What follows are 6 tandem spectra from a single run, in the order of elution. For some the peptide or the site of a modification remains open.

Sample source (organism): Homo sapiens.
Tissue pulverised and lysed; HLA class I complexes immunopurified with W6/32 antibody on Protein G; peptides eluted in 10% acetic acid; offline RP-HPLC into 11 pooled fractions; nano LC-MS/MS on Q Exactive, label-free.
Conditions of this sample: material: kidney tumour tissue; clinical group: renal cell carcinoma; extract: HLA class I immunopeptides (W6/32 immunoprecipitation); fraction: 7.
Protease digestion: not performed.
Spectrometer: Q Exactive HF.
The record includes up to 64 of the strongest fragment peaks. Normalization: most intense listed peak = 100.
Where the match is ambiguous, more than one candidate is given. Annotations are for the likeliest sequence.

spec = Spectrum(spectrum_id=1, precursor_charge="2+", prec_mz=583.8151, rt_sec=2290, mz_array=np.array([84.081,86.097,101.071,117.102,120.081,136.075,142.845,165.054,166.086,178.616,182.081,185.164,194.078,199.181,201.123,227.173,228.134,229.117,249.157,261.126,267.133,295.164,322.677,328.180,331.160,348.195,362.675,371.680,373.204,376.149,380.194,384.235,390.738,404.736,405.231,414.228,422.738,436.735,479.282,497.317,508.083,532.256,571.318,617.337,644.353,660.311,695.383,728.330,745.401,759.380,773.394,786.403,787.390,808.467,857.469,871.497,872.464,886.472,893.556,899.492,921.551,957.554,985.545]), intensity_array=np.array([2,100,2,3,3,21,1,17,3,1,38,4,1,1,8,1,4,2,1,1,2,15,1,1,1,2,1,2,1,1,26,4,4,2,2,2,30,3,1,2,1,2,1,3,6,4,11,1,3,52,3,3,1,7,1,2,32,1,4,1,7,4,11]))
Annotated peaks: 86.097 [immonium L/I], 101.071 [immonium Q], 136.075 [immonium Y], 182.081 [y1], 199.181 [internal IL-CO], 201.123 [internal DI-CO], 227.173 [internal IL], 228.134 [b2], 229.117 [internal DI], 261.126 [internal LM(ox)], 295.164 [y2], 322.677 [b5^2], 371.680 [b6-NH3^2], 380.194 [b6^2], 384.235 [b3], 436.735 [b7^2], 497.317 [b4], 532.256 [internal RLM(ox)D], 644.353 [b5], 695.383 [b6-CH4SO], 759.380 [b6], 808.467 [b7-CH4SO], 872.464 [b7], 921.551 [b8-CH4SO], 957.554 [a8], 985.545 [b8]
Candidate: VQRLM(ox)DILY (confidence 0.99)
Intensity explained: 75%
Species: Homo sapiens

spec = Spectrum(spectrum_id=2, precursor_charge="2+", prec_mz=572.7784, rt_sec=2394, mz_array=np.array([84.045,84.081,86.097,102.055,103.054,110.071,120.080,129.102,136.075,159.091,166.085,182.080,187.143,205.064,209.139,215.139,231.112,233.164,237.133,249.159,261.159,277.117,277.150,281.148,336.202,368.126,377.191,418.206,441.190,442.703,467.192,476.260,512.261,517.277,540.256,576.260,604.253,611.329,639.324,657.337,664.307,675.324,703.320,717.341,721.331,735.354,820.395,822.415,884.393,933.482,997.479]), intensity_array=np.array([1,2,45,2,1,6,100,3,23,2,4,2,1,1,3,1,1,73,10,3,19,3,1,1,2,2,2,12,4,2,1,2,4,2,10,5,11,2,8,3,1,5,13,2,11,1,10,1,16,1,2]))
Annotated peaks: 86.097 [immonium L/I], 110.071 [immonium H], 120.080 [immonium F], 136.075 [immonium Y], 182.080 [y1], 205.064 [internal GM(ox)], 209.139 [internal VH-CO], 233.164 [a2], 237.133 [internal VH], 261.159 [b2], 281.148 [y2], 336.202 [internal VHV], 368.126 [internal YGM(ox)], 418.206 [y3], 441.190 [internal GM(ox)VH], 442.703 [y7^2], 467.192 [internal YGM(ox)V], 517.277 [y4], 664.307 [y5], 721.331 [y6], 820.395 [y7-CH4SO], 884.393 [y7], 933.482 [y8-CH4SO], 997.479 [y8]
Candidate: FLYGM(ox)VHVY (confidence 0.99)
Intensity explained: 79%
Species: Homo sapiens

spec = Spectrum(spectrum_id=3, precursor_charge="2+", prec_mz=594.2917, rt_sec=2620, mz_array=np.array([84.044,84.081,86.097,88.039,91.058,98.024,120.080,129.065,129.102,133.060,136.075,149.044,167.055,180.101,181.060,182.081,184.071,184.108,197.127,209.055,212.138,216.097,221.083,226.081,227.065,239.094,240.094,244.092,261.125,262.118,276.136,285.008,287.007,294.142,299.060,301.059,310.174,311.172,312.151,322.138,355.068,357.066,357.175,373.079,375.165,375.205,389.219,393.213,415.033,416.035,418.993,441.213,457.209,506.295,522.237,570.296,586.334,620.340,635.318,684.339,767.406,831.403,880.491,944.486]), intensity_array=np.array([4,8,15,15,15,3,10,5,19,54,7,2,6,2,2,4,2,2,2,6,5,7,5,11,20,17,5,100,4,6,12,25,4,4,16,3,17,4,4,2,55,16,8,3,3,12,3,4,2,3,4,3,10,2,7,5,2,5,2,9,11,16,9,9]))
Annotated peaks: 84.044 [immonium Q-NH3], 84.081 [immonium K-NH3], 86.097 [immonium L/I], 88.039 [a1], 120.080 [immonium F], 136.075 [immonium Y], 182.081 [y1], 216.097 [a2], 226.081 [b2-H2O], 227.065 [b2-NH3], 244.092 [b2], 310.174 [y2], 357.175 [b3], 375.165 [internal NLM(ox)], 389.219 [internal QIF], 393.213 [y3-CH4SO], 457.209 [y3], 506.295 [y4-CH4SO], 522.237 [internal FNLM(ox)], 570.296 [y4], 620.340 [y5-CH4SO], 684.339 [y5], 767.406 [y6-CH4SO], 831.403 [y6], 880.491 [y7-CH4SO], 944.486 [y7]
Candidate: DQIFNLM(ox)KY (confidence 0.99)
Intensity explained: 48%
Species: Homo sapiens

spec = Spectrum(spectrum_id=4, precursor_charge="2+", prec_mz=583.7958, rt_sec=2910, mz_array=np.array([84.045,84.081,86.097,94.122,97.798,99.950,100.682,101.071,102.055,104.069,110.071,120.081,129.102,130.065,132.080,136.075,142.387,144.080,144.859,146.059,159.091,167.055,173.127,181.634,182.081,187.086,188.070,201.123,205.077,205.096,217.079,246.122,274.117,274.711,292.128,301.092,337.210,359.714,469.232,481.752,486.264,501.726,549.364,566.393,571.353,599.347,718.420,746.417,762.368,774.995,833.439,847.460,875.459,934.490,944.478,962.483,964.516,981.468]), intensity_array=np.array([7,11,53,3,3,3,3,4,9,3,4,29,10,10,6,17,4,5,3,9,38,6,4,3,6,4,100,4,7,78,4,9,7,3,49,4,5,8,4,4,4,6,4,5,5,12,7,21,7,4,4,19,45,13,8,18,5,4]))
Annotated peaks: 84.045 [immonium E-H2O], 86.097 [immonium L/I], 102.055 [immonium E], 120.081 [immonium F], 159.091 [immonium W], 173.127 [a2], 187.086 [y1-H2O], 201.123 [b2], 205.096 [y1], 217.079 [internal ES], 274.117 [y2-H2O], 292.128 [y2], 469.232 [b4-NH3], 481.752 [b8^2], 486.264 [b4], 571.353 [a5], 599.347 [b5], 718.420 [a6], 746.417 [b6], 847.460 [a7], 875.459 [b7], 934.490 [a8], 944.478 [b8-H2O], 962.483 [b8]
Candidate: LSRELFESW (confidence 0.99)
Intensity explained: 61%
Species: Homo sapiens

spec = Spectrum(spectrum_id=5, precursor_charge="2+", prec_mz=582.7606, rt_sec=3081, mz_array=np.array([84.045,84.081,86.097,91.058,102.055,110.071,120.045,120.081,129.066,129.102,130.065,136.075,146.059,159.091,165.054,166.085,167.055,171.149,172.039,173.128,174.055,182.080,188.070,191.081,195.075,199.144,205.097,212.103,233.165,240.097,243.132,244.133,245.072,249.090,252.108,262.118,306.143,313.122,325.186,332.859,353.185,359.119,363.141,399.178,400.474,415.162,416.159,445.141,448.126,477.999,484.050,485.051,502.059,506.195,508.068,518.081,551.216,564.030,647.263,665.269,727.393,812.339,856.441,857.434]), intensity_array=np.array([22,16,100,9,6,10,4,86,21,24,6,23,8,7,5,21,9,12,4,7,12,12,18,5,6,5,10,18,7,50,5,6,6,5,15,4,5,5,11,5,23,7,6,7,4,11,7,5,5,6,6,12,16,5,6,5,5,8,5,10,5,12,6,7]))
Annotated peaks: 84.045 [a1], 86.097 [immonium L/I], 110.071 [immonium H], 120.081 [immonium F], 166.085 [y1], 212.103 [a2], 240.097 [b2], 249.090 [internal TM(ox)], 252.108 [internal NH], 262.118 [internal FN], 313.122 [y2], 325.186 [a3], 353.185 [b3], 399.178 [internal FNH], 647.263 [y5-H2O], 665.269 [y5], 812.339 [y6]
Candidate: (pyro)-QQLFNHTM(ox)F (confidence 0.99)
Intensity explained: 51%

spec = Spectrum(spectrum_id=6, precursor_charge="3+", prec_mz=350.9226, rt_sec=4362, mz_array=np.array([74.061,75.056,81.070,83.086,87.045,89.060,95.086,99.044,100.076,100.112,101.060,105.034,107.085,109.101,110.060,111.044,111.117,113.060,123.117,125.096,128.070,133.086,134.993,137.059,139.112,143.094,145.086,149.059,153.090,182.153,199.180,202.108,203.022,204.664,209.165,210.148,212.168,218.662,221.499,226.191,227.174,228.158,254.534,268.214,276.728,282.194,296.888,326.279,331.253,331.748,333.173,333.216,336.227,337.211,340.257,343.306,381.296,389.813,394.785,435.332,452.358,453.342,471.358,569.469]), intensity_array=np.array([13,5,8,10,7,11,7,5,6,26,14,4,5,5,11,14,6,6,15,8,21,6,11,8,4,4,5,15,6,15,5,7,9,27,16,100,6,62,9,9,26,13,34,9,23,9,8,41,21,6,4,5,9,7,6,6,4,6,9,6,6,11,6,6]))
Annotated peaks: none made
Candidate: no reliable match